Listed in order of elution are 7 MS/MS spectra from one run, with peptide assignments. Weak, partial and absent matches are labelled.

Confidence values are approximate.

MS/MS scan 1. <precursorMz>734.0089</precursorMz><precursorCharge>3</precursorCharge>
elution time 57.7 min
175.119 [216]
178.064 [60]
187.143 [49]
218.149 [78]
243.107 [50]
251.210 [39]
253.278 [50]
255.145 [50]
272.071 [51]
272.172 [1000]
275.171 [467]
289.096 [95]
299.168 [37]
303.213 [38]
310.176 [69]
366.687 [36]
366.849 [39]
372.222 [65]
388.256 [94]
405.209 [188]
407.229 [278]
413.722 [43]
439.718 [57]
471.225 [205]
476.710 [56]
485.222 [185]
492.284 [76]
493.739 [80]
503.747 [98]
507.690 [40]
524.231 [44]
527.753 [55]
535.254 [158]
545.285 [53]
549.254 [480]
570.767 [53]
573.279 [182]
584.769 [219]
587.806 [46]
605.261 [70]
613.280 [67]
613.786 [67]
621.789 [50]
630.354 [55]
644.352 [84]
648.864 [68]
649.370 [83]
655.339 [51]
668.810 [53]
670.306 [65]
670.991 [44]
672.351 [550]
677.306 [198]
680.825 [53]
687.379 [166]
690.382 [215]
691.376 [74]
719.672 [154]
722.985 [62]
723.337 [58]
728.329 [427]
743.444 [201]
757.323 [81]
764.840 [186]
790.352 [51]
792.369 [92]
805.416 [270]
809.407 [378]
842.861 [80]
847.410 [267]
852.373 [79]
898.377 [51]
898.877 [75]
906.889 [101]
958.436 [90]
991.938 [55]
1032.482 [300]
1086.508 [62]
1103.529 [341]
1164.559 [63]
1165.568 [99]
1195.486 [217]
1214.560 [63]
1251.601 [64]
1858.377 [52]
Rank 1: [+43.0058]-MREIVHC[+57.0215]QAGQC[+57.0215]GNQIGAK - 0.50
Peak assignments: 218.149 (y2), 243.107 (int. NQ), 275.171 (y3), 289.096 (int. C[+57.0215]Q), 388.256 (y4), 405.209 (b6^2+), 476.710 (b7-NH3^2+), 485.222 (b7^2+), 545.285 (a4), 549.254 (b8^2+), 573.279 (b4), 584.769 (b9^2+), 613.280 (b10^2+), 613.786 (b10^2+ isotope), 630.354 (y6), 644.352 (a5), 672.351 (b5), 677.306 (b11^2+), 687.379 (y7), 728.329 (parent-NH3^3+), 757.323 (b12^2+), 764.840 (y14^2+), 792.369 (b6-NH3), 809.407 (b6), 842.861 (b14^2+), 847.410 (y8), 898.377 (b15-NH3^2+), 898.877 (b15-NH3^2+ isotope), 906.889 (b15^2+), 958.436 (y9-NH3), 991.938 (b17^2+), 1032.482 (y10), 1086.508 (y11-NH3), 1103.529 (y11), 1214.560 (y12-NH3)

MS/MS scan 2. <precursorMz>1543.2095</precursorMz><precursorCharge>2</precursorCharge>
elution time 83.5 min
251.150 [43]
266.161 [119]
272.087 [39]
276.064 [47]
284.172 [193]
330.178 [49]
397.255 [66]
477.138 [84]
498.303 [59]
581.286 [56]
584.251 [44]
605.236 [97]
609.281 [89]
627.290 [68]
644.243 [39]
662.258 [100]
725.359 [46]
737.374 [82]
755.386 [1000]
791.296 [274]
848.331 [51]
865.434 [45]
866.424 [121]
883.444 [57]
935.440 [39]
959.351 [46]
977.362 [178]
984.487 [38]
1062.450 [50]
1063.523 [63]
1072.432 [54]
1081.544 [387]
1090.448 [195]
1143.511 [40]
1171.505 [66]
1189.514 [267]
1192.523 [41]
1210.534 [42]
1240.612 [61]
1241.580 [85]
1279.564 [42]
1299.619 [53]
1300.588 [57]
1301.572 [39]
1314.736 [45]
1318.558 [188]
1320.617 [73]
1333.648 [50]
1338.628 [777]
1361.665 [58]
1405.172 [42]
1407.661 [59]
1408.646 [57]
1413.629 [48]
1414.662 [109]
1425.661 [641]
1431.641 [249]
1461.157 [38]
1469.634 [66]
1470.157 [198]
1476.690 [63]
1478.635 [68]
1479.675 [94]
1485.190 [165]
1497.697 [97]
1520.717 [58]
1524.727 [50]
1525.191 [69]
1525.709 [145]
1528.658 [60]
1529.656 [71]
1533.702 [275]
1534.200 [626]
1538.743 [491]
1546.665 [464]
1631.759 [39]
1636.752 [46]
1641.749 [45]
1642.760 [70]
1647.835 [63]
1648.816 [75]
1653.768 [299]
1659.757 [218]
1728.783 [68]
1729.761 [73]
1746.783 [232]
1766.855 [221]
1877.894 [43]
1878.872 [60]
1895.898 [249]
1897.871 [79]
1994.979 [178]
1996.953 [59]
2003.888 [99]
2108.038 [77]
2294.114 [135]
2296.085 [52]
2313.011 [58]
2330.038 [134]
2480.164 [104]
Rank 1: DC[+57.0215]SGGKGEGEIVELDISPC[+57.0215]PTQPC[+57.0215]TLHK isolated at M+1 - 0.99
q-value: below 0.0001; Order not shown by the fragments: G9-E10, P23-C24, H27-K28
Peak assignments: 251.150 (int. LH), 266.161 (y2-H2O), 276.064 (b2), 284.172 (y2), 330.178 (int. SGGK), 397.255 (y3), 477.138 (b5), 498.303 (y4), 584.251 (int. PC[+57.0215]PTQ), 605.236 (b6), 609.281 (int. PC[+57.0215]TLH), 644.243 (b7-H2O), 662.258 (b7), 737.374 (y6-H2O), 755.386 (y6), 791.296 (b8), 865.434 (y7-H2O), 866.424 (y7-NH3), 883.444 (y7), 959.351 (b10-H2O), 977.362 (b10), 984.487 (y8), 1062.450 (a11), 1063.523 (y9-H2O), 1072.432 (b11-H2O), 1081.544 (y9), 1090.448 (b11), 1171.505 (b12-H2O), 1189.514 (b12), 1241.580 (y10), 1318.558 (b13), 1320.617 (y11-H2O), 1338.628 (y11), 1361.665 (y25^2+), 1405.172 (y26^2+), 1407.661 (y12-H2O), 1408.646 (y12-NH3), 1413.629 (b14-H2O), 1425.661 (y12), 1431.641 (b14), 1461.157 (b27-NH3^2+), 1476.690 (y27-NH3^2+), 1485.190 (y27^2+), 1520.717 (y13-H2O), 1528.658 (b15-H2O), 1529.656 (b15-NH3), 1533.702 (parent-H2O^2+), 1534.200 (parent-NH3^2+), 1538.743 (y13), 1546.665 (b15), 1631.759 (a16), 1636.752 (y14-NH3), 1641.749 (b16-H2O), 1642.760 (b16-H2O isotope), 1653.768 (y14), 1659.757 (b16), 1728.783 (b17-H2O), 1729.761 (b17-NH3), 1746.783 (b17), 1766.855 (y15), 1877.894 (y16-H2O), 1878.872 (y16-NH3), 1895.898 (y16), 1994.979 (y17), 2003.888 (b19), 2108.038 (y18), 2294.114 (y20), 2313.011 (b22-NH3), 2330.038 (b22), 2480.164 (y22)

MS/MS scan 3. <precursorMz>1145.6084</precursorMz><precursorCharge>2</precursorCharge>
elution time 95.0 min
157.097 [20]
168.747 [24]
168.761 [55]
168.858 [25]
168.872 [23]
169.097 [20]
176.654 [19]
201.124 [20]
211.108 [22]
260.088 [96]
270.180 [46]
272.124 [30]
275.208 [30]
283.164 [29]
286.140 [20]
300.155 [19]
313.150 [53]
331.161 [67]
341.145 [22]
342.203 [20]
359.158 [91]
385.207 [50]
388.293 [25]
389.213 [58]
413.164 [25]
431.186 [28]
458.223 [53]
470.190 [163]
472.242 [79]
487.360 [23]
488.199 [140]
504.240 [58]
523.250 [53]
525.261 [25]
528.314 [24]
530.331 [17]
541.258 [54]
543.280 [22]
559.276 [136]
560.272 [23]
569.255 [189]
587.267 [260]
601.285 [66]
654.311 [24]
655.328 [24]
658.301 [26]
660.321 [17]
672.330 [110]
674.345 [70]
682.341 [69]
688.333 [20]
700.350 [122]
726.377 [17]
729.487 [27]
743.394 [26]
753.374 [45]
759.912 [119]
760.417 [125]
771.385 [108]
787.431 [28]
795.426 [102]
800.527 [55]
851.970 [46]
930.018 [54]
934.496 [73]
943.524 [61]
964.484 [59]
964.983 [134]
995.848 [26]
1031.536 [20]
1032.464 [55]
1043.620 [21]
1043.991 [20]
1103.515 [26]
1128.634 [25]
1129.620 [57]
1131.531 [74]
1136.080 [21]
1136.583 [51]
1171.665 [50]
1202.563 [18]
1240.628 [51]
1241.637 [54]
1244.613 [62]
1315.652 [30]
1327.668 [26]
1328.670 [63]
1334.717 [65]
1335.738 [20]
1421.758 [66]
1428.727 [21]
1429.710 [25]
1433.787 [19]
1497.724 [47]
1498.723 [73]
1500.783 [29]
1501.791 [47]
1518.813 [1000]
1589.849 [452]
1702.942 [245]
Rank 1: EVSDGVIAPSYQNEALEVLKK isolated at M+1 - 0.99
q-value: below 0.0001; Protein match: Bifunctional purine biosynthesis protein ATIC (NEMVEDRAFT_v1g170139, A7SFU6); Position in protein: 339-359; Order not shown by the fragments: E1-D4, N13-E14, L16-E17
Peak assignments: 157.097 (int. GV), 169.097 (int. AP), 201.124 (a2), 211.108 (b2-H2O), 260.088 (int. SDG), 270.180 (int. GVI), 272.124 (int. DGV), 275.208 (y2), 342.203 (int. LEV), 359.158 (int. VSDG), 385.207 (int. DGVI), 388.293 (y3), 413.164 (b4-H2O), 470.190 (b5-H2O), 487.360 (y4), 488.199 (b5), 559.276 (a6), 569.255 (b6-H2O), 587.267 (b6), 682.341 (b7-H2O), 700.350 (b7), 729.487 (y6), 743.394 (a8), 753.374 (b8-H2O), 759.912 (y13^2+), 760.417 (y13^2+ isotope), 771.385 (b8), 795.426 (y14^2+), 800.527 (y7), 851.970 (y15^2+), 930.018 (y17^2+), 1043.620 (y9), 1136.080 (parent-H2O^2+), 1136.583 (parent-NH3^2+), 1171.665 (y10), 1334.717 (y11), 1421.758 (y12), 1500.783 (y13-H2O), 1501.791 (y13-NH3), 1518.813 (y13), 1589.849 (y14), 1702.942 (y15)

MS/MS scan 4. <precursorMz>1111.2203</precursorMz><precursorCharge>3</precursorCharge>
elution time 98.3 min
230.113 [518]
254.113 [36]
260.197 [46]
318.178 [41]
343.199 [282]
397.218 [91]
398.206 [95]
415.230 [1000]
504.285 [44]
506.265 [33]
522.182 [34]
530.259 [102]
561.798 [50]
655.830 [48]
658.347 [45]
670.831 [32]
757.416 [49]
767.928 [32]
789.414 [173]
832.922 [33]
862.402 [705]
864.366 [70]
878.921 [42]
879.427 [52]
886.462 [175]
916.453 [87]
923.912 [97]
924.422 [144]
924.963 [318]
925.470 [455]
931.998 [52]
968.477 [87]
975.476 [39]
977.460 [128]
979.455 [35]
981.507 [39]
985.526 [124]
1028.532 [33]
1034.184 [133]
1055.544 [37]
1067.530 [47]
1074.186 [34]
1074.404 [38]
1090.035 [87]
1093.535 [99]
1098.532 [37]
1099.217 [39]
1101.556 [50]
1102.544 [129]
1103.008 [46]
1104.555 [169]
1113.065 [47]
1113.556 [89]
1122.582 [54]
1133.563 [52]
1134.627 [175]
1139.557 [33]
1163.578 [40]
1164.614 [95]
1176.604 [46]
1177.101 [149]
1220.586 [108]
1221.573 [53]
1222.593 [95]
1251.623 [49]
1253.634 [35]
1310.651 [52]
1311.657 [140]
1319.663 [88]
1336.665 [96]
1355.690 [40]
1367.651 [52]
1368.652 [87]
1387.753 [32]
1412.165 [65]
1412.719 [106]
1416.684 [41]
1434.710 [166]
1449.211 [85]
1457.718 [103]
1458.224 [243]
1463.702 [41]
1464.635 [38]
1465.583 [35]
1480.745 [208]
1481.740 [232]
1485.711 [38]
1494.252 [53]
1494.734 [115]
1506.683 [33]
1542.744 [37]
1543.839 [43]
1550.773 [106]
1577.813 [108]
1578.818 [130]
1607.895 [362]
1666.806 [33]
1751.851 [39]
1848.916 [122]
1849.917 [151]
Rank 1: TQLYDEN[+0.9840]IKDFLPSSPGIGMHVEVKDPNGK isolated at M+2 - 0.60 or TQLYDENIKDFLPSSPGIGMHVEVKDPNGK isolated at M+3 - 0.30
Protein match: GOLD domain-containing protein (NEMVEDRAFT_v1g171497, A7SK51); Position in protein: 48-77
Peak assignments (first sequence): 230.113 (b2), 318.178 (y3), 343.199 (b3), 397.218 (y4-H2O), 398.206 (y4-NH3), 415.230 (y4), 504.285 (int. IKDF), 506.265 (b4), 530.259 (y5), 561.798 (y10^2+), 655.830 (y12^2+), 658.347 (y6), 757.416 (y7), 789.414 (y15^2+), 832.922 (y16^2+), 886.462 (y8), 916.453 (b16-H2O^2+), 924.963 (y18^2+), 925.470 (y18^2+ isotope), 981.507 (y19^2+), 985.526 (y9), 1034.184 (y28^3+), 1104.555 (parent-H2O^3+), 1122.582 (y10), 1176.604 (y22^2+), 1177.101 (y22^2+ isotope), 1221.573 (b10), 1222.593 (b22^2+), 1253.634 (y11), 1310.651 (y12), 1311.657 (y12 isotope), 1336.665 (b24^2+), 1368.652 (b11), 1412.719 (y26^2+), 1449.211 (b26-H2O^2+), 1458.224 (b26^2+), 1463.702 (b12-H2O), 1480.745 (y14), 1481.740 (b12), 1485.711 (y27-NH3^2+), 1494.252 (y27^2+), 1550.773 (y28^2+), 1577.813 (y15), 1578.818 (y15 isotope), 1751.851 (y17), 1848.916 (y18), 1849.917 (b16)

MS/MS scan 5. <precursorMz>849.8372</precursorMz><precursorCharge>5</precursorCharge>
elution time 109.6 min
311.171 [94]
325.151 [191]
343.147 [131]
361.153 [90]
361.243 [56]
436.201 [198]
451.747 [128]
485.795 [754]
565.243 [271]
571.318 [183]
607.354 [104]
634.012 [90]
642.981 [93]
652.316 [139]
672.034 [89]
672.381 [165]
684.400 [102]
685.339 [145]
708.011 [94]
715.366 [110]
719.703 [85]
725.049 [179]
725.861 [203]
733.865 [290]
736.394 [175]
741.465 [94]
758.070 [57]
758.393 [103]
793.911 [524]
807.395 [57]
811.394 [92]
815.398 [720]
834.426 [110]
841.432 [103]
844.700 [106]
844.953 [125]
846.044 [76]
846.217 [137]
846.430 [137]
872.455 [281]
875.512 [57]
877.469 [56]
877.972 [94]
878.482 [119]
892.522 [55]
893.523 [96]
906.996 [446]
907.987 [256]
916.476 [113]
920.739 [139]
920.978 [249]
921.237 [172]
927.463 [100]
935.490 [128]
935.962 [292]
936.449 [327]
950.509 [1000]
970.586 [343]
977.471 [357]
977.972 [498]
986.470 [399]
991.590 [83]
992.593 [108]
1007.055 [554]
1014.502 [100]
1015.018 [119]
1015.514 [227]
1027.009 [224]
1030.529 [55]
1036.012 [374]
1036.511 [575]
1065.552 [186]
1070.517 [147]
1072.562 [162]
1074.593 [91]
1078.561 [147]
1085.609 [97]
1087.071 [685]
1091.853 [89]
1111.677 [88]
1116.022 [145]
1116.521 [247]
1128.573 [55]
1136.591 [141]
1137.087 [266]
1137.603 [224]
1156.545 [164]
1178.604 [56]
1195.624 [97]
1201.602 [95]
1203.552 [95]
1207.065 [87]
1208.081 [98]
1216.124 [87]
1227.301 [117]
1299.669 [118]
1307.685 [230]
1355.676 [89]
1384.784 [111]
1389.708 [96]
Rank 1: C[+57.0215]KFEPPIFHPNVYPSGTVC[+57.0215]LSLLDEEKDWRPAVTIK isolated at M+2 - 0.90
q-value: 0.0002; Protein match: UBC core domain-containing protein (NEMVEDRAFT_v1g159579, A7RJU1); Position in protein: 75-110; Order not shown by the fragments: C1-F3, P5-H9, P10-V12, P14-G16, W29-V33, T34-K36
Peak assignments: 311.171 (int. PNV), 361.153 (int. TVC[+57.0215]), 361.243 (y3), 436.201 (b3), 485.795 (y8^2+), 565.243 (b4), 607.354 (y10^2+), 634.012 (y16^3+), 725.049 (y18^3+), 733.865 (b12^2+), 736.394 (y12^2+), 758.070 (y19^3+), 793.911 (y13^2+), 815.398 (b13^2+), 906.996 (y15^2+), 935.962 (b16^2+), 950.509 (y16^2+), 970.586 (y8), 977.471 (b17-H2O^2+), 977.972 (b17-NH3^2+), 986.470 (b17^2+), 1007.055 (y17^2+), 1027.009 (b18-H2O^2+), 1036.012 (b18^2+), 1036.511 (b18^2+ isotope), 1078.561 (y18-NH3^2+), 1085.609 (y9), 1087.071 (y18^2+), 1091.853 (b28^3+), 1116.022 (b19^2+), 1116.521 (b19^2+ isotope), 1136.591 (y19^2+), 1137.087 (y19^2+ isotope), 1156.545 (b9), 1178.604 (y20-NH3^2+), 1207.065 (b21-H2O^2+), 1307.685 (y23^2+)

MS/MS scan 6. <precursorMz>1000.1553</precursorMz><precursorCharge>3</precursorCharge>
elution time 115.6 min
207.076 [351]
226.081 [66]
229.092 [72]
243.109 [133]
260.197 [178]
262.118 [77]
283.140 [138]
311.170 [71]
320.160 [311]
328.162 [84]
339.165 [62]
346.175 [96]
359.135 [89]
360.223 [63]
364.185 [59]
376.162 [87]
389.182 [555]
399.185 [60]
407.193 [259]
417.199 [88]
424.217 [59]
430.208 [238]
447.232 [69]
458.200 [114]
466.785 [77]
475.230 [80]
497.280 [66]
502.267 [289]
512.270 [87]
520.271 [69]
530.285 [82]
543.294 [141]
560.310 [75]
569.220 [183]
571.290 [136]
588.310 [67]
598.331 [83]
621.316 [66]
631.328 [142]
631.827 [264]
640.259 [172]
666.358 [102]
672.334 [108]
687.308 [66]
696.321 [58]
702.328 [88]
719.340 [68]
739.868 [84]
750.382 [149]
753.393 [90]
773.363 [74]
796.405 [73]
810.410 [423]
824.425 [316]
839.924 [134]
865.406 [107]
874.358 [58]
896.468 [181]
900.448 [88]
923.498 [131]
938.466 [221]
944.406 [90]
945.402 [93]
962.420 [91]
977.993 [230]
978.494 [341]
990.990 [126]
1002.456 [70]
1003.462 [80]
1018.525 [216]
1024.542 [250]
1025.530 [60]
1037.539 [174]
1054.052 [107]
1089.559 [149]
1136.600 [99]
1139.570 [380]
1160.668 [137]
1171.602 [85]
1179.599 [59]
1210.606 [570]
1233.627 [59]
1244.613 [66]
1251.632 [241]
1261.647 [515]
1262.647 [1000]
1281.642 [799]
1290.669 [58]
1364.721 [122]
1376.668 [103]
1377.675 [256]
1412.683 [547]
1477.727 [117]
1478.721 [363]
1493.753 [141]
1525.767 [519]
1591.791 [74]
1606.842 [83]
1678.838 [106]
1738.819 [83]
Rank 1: QNLDDAYAAPANFLEIDVVNPETHGVGK isolated at M+1 - 0.99
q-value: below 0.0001; Protein match: Sorting nexin-3 (NEMVEDRAFT_v1g244464, A7SD93); Position in protein: 22-49; Order not shown by the fragments: Q1-N2, L3-Y7, P10-F13, G25-K28
Peak assignments: 226.081 (b2-NH3), 243.109 (b2), 339.165 (b3-NH3), 360.223 (y4), 364.185 (y7^2+), 497.280 (y5), 569.220 (b5-NH3), 598.331 (y6), 640.259 (b6-NH3), 824.425 (y8), 874.358 (b8-NH3), 938.466 (y9), 944.406 (b9-H2O), 945.402 (b9-NH3), 962.420 (b9), 1018.525 (y19^2+), 1037.539 (y10), 1054.052 (y20^2+), 1089.559 (y21^2+), 1136.600 (y11), 1233.627 (y12-H2O), 1251.632 (y12), 1364.721 (y13), 1493.753 (y14), 1606.842 (y15)

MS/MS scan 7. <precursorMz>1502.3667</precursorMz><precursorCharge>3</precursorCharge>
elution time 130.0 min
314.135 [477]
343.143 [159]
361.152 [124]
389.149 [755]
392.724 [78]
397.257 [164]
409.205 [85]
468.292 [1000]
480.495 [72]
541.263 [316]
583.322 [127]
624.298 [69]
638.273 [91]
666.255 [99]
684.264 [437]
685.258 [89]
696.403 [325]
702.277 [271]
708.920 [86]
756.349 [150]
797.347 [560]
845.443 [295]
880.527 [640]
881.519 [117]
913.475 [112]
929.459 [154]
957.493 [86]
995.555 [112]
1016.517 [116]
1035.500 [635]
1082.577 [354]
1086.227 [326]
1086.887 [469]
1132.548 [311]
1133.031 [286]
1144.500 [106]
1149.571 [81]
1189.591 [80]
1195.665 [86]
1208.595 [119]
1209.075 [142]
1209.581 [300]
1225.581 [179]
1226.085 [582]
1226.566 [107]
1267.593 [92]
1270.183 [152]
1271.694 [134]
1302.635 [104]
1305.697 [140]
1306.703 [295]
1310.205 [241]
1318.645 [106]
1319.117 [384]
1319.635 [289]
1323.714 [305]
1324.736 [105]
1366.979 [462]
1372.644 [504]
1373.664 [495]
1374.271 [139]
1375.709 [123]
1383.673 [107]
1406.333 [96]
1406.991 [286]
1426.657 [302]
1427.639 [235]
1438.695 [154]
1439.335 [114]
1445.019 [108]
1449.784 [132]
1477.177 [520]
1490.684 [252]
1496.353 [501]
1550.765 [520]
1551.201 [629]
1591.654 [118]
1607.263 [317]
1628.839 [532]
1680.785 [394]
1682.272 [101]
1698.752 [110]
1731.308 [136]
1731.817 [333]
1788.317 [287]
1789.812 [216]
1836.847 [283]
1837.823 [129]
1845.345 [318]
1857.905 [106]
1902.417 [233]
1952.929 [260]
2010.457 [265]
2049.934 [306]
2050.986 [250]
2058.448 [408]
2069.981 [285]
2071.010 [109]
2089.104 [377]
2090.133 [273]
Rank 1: MEPLDTQNNTFLFTSESVGEGHPDKMC[+57.0215]DQISDAILDAHLK isolated at M+1 - 0.98
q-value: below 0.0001; Protein match: S-adenosylmethionine synthase (NEMVEDRAFT_v1g237177, A7SEP5); Position in protein: 21-60; Order not shown by the fragments: M1-Q7, L12-F13, S15-E16, S17-V18, G19-E20, G21-H22, P23-D24, K25-D28, A33-I34, H38-K40
Peak assignments: 397.257 (y3), 468.292 (y4), 583.322 (y5), 696.403 (y6), 797.347 (b7-H2O), 880.527 (y8), 929.459 (y16^2+), 995.555 (y9), 1035.500 (y18^2+), 1082.577 (y10), 1132.548 (y20^2+), 1144.500 (b10), 1195.665 (y11), 1225.581 (y22^2+), 1226.085 (y22^2+ isotope), 1305.697 (y12-H2O), 1306.703 (y12-NH3), 1318.645 (y24^2+), 1323.714 (y12), 1426.657 (y26^2+), 1477.177 (y27^2+), 1496.353 (parent-NH3^3+), 1607.263 (y29^2+), 1680.785 (y30^2+), 1731.308 (y31^2+), 1731.817 (y31^2+ isotope), 1788.317 (y32^2+), 1836.847 (y33-NH3^2+), 1845.345 (y33^2+), 1857.905 (y16), 2069.981 (y18)

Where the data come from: Species of origin: Nematostella vectensis. Digestion: trypsin. Instrument: Q Exactive (fragmentation by HCD).